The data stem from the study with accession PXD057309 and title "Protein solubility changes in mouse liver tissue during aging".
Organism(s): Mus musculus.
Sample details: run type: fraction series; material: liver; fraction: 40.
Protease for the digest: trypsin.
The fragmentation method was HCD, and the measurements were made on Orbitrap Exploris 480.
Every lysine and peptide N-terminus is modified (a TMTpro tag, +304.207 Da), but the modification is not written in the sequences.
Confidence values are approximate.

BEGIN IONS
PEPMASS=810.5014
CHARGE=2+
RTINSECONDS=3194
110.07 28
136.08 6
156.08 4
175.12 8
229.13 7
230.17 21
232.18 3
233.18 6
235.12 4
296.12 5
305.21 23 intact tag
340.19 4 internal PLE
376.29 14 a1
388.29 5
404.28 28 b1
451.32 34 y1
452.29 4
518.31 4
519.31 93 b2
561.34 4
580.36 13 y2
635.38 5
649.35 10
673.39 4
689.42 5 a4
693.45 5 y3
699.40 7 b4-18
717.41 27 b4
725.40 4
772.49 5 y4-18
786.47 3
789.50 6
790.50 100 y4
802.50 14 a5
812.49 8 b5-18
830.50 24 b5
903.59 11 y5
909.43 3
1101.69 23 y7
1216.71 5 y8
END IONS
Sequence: VDPTIPLEK
Estimated probability: 99%
Modified residues: only the fixed ones; Elemental formula: C62[13C]14H128N12[15N]4O21; Bond coverage: 7 of 8; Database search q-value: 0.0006; Protein: SH2 domain-containing adapter protein B (Shb, Q6PD21); Location: 393-401; Species: Mus musculus; Residues the ladder does not order: P3-T4